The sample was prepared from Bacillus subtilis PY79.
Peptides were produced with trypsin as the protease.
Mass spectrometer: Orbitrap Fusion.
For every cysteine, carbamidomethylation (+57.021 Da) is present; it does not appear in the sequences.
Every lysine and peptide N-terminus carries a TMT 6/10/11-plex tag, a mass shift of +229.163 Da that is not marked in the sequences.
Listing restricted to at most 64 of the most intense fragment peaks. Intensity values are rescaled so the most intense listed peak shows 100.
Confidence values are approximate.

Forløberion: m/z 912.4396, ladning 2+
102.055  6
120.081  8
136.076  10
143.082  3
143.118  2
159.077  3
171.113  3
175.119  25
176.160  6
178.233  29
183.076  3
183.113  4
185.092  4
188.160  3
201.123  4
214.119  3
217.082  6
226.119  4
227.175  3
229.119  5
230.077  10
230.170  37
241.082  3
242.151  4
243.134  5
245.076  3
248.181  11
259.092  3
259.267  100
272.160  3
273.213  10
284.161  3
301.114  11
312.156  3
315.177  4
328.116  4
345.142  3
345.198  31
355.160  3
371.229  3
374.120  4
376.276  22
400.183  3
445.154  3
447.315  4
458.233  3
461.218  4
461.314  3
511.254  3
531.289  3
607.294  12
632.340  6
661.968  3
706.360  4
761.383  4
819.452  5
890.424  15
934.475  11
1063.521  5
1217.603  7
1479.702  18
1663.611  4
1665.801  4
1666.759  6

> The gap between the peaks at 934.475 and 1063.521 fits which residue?
The spacing of 129.046 matches glutamate (E), whose residue mass is 129.043.

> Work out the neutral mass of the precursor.
1822.865 Da, the result of (m/z minus 1.00728) times 2.

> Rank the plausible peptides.
N[Deamidated]FDVLDEETGLADR (prob. 90%)

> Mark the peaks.
mz,ion
102.055,imm(E)
120.081,imm(F)
175.119,y1
230.170,cleaved tag
242.151,int GLA
272.160,int TGL
345.198,b1
374.120,int DEE
531.289,y5
607.294,b3
632.340,y6
706.360,b4
761.383,y7
819.452,b5
890.424,y8
934.475,b6
1063.521,b7
1217.603,y11
1479.702,y13

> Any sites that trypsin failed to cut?
Missed cleavages: none.

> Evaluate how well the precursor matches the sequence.
The mass error is -7.7 ppm, as the calculated m/z is 912.4467.